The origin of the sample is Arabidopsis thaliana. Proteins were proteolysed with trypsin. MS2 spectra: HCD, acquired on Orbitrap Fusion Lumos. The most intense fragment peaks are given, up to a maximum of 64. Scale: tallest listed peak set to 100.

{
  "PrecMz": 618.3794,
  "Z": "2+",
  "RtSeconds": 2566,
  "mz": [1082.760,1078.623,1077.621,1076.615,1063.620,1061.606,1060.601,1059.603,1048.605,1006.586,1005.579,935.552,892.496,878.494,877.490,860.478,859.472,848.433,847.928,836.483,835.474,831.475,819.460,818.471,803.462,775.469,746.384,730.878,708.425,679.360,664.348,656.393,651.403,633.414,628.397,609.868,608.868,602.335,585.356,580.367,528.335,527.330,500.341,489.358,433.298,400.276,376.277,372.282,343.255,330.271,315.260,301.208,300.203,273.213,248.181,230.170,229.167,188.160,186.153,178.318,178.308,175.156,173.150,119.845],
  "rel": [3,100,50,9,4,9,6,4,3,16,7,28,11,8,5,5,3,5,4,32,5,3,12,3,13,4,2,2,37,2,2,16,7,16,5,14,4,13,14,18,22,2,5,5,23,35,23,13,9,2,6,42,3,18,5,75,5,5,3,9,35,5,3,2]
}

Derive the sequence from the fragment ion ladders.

The precursor sits at m/z 618.3794 with charge 2+, so the neutral mass is 1234.744 Da.

Starting from water plus a proton (19.018), the y series reads from the C-terminus:
y1 376.277: +357.259 = K(+229.16)
y2 433.298: +57.021 = G
y3 580.367: +147.069 = F
y4 651.403: +71.036 = A
y5 708.425: +57.022 = G
y6 836.483: +128.058 = Q
y7 935.552: +99.069 = V
What remains between the final y ion and the whole peptide (MH+)? 300.20 = A with the terminal +229.16

Reading the b ions from the N-terminus, with a proton (1.007) as the start:
b1 301.208: +300.201 = A with the terminal +229.16
b2 400.276: +99.068 = V
b3 528.335: +128.059 = Q
b4 585.356: +57.021 = G
b5 656.393: +71.037 = A
b6 803.462: +147.069 = F
b7 860.478: +57.016 = G
MH+ less water exceeds the last b ion by 357.26, corresponding to K(+229.16)

Result: [TMT6plex]-AVQGAFGK[TMT6plex], 1234.744 Da (calculated).

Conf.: very strong
Matched peaks: cleaved tag (230.17), a1 (273.21), b1 (301.21), a2 (372.28), y1 (376.28), b2 (400.28), y2 (433.30), a3 (500.34), b3 (528.34), y3 (580.37), b4 (585.36), p-NH3 2+ (609.87), a5 (628.40), y4 (651.40), b5 (656.39), y5 (708.43), a6 (775.47), b6 (803.46), y6-NH3 (819.46), y6 (836.48), b7 (860.48), y7 (935.55)
Another precursor seems to contribute: [TMT6plex]-LGSDGSLK[TMT6plex] (2+, m/z 617.88): y2 (489.36), b4 (602.34), y4 (633.41), b6 (746.38), y6 (835.47), b7 (859.47), y7 (892.50)